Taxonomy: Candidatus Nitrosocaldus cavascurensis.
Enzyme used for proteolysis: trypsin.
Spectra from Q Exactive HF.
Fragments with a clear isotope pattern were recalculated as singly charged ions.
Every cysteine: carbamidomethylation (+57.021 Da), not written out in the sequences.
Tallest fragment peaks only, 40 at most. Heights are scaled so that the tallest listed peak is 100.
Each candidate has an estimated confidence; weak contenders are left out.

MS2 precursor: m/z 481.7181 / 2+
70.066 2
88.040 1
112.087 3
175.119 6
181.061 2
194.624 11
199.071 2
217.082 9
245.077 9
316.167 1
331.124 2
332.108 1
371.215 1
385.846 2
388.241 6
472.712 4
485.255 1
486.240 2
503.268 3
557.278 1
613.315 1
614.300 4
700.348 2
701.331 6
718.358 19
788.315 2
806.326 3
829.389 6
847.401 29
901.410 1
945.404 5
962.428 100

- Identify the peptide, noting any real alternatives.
  DESGADGRR (99%)

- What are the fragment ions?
  88.04  a(1)
112.09  Imm-R-NH3
175.12  y(1)
217.08  a(2)
245.08  b(2)
316.17  y(6)²⁺
331.12  int. SGAD
332.11  b(3)
371.22  y(3)-NH3
388.24  y(3)
472.71  precursor-H2O²⁺
485.26  y(4)-H2O
486.24  y(4)-NH3
503.27  y(4)
557.28  y(5)-NH3
613.32  y(6)-H2O
614.30  y(6)-NH3
700.35  y(7)-H2O
701.33  y(7)-NH3
718.36  y(7)
788.32  b(8)
829.39  y(8)-H2O
847.40  y(8)
962.43  precursor

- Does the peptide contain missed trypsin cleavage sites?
  Missed cleavage count: 1; located after R8.

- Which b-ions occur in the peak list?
  b2, b3 and b8.